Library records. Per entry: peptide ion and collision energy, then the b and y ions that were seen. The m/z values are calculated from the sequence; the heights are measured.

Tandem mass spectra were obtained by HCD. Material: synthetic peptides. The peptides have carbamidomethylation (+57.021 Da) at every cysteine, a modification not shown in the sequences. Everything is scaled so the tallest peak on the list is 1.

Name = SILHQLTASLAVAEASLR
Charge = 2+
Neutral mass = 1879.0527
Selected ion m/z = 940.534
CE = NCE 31
1301.742 (1.000) [y13], 1188.658 (0.963) [y12], 1429.801 (0.825) [y14],
783.934 (0.475) [y15²⁺], 1087.611 (0.453) [y11], 579.325 (0.446) [b5],
1016.573 (0.398) [y10], 451.266 (0.351) [b4], 692.409 (0.229) [b6],
816.457 (0.227) [y8], 1566.860 (0.157) [y15], 646.352 (0.146) [y6],
201.123 (0.144) [b2], 929.541 (0.120) [y9], 745.420 (0.119) [y7],
446.272 (0.117) [y4], 175.119 (0.116) [y1], 840.476 (0.096) [y16²⁺],
793.457 (0.084) [b7], 1135.647 (0.077) [b11], 864.494 (0.058) [b8],
575.315 (0.052) [y5], 951.526 (0.031) [b9], 1064.610 (0.030) [b10],
375.235 (0.029) [y3], 288.203 (0.024) [y2], 314.207 (0.022) [b3]

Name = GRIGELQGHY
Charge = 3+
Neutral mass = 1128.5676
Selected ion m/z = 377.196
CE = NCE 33
513.278 (1.000) [b5], 319.140 (0.336) [y2], 384.235 (0.267) [b4],
376.162 (0.255) [y3], 214.130 (0.204) [b2], 504.220 (0.105) [y4],
327.214 (0.063) [b3], 626.362 (0.062) [b6], 617.304 (0.029) [y5],
182.081 (0.026) [y1], 257.143 (0.010) [b5²⁺]

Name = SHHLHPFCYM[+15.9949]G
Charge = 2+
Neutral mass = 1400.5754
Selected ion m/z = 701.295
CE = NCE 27
790.290 (1.000) [y6], 612.300 (0.949) [b5], 225.098 (0.746) [b2],
663.779 (0.596) [b10²⁺], 1177.492 (0.469) [y9], 590.261 (0.441) [b9²⁺],
475.241 (0.392) [b4], 508.730 (0.369) [b8²⁺], 223.075 (0.326) [y2],
362.157 (0.279) [b3], 386.138 (0.244) [y3], 856.421 (0.241) [b7],
1016.452 (0.227) [b8], 1179.515 (0.200) [b9], 546.169 (0.191) [y4],
927.349 (0.160) [y7], 1040.433 (0.135) [y8], 589.250 (0.077) [y9²⁺],
428.714 (0.073) [b7²⁺], 657.779 (0.069) [y10²⁺], 693.237 (0.062) [y5]

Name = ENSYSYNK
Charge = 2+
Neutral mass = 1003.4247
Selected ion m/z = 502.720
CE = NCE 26
511.251 (1.000) [y4], 761.346 (0.368) [y6], 674.314 (0.228) [y5],
147.113 (0.195) [y1], 424.219 (0.114) [y3], 261.156 (0.111) [y2],
244.093 (0.063) [b2]

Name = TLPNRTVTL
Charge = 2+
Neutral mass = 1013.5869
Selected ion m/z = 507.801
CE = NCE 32
800.462 (1.000) [y7], 400.735 (0.324) [y7²⁺], 215.139 (0.118) [b2],
233.150 (0.116) [y2], 703.410 (0.088) [y6], 782.452 (0.058) [b7],
132.102 (0.053) [y1], 391.730 (0.023) [b7²⁺], 589.367 (0.022) [y5],
683.383 (0.012) [b6], 883.500 (0.008) [b8], 312.192 (0.005) [b3],
582.336 (0.005) [b5], 457.277 (0.004) [y8²⁺]

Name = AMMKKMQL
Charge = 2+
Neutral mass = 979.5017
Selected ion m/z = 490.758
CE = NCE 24
778.431 (1.000) [y6], 389.719 (0.654) [y6²⁺], 455.240 (0.542) [y7²⁺],
203.085 (0.502) [b2], 647.391 (0.374) [y5], 519.296 (0.204) [y4],
425.211 (0.182) [b7²⁺], 721.356 (0.140) [b6], 590.315 (0.051) [b5],
260.160 (0.049) [y2], 334.125 (0.048) [b3], 849.414 (0.041) [b7],
909.472 (0.039) [y7], 391.201 (0.038) [y3], 132.102 (0.034) [y1],
462.220 (0.025) [b4]

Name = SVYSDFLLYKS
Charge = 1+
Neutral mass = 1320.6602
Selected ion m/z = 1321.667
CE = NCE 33
699.298 (1.000) [b6], 552.230 (0.936) [b5], 234.145 (0.764) [y2],
812.383 (0.561) [b7], 350.171 (0.538) [b3], 397.208 (0.479) [y3],
187.108 (0.433) [b2], 510.292 (0.421) [y4], 623.376 (0.285) [y5],
770.445 (0.234) [y6], 437.203 (0.209) [b4], 925.467 (0.135) [b8],
972.504 (0.059) [y8], 885.472 (0.047) [y7], 1135.567 (0.045) [y9]

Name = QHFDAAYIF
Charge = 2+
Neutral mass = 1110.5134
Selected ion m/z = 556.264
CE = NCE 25
833.358 (1.000) [b7], 166.086 (0.552) [y1], 670.294 (0.286) [b6],
946.442 (0.265) [b8], 279.170 (0.162) [y2], 417.182 (0.096) [b7²⁺]

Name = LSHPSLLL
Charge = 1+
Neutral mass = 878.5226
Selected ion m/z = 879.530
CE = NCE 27
748.435 (1.000) [b7], 542.355 (0.884) [y5], 635.351 (0.719) [b6],
338.182 (0.623) [b3], 679.414 (0.291) [y6]

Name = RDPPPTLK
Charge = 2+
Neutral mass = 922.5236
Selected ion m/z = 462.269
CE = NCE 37
272.135 (1.000) [b2], 369.188 (0.781) [b3], 147.113 (0.595) [y1],
664.341 (0.409) [b6], 260.197 (0.272) [y2], 652.403 (0.235) [y6],
233.624 (0.124) [b4²⁺], 555.350 (0.077) [y5], 332.674 (0.069) [b6²⁺],
361.245 (0.062) [y3]

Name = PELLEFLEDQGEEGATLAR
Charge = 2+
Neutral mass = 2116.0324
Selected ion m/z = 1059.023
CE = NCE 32
340.187 (1.000) [b3], 1086.535 (0.925) [b9], 227.103 (0.839) [b2],
1275.581 (0.445) [y12], 1535.734 (0.357) [y14], 1388.665 (0.346) [y13],
1146.539 (0.344) [y11], 1031.512 (0.304) [y10], 903.453 (0.294) [y9],
175.119 (0.263) [y1], 453.271 (0.210) [b4], 588.346 (0.189) [y6],
1664.776 (0.187) [y15], 729.382 (0.187) [b6], 582.313 (0.178) [b5],
717.389 (0.101) [y7], 842.466 (0.094) [b7], 246.156 (0.082) [y2]

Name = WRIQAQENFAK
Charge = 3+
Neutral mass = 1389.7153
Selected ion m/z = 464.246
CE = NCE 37
343.188 (1.000) [b2], 218.150 (0.968) [y2], 147.113 (0.907) [y1],
584.330 (0.680) [b4], 365.218 (0.515) [y3], 608.304 (0.423) [y5],
479.261 (0.375) [y4], 456.272 (0.364) [b3], 655.367 (0.315) [b5],
228.640 (0.302) [b3²⁺], 328.187 (0.211) [b5²⁺], 807.400 (0.126) [y7],
292.669 (0.109) [b4²⁺], 736.362 (0.095) [y6], 602.825 (0.089) [y10²⁺],
783.426 (0.080) [b6], 1026.512 (0.032) [b8], 183.113 (0.030) [y3²⁺],
912.469 (0.025) [b7], 240.134 (0.023) [y4²⁺], 368.685 (0.009) [y6²⁺],
392.217 (0.007) [b6²⁺], 468.233 (0.007) [y8²⁺]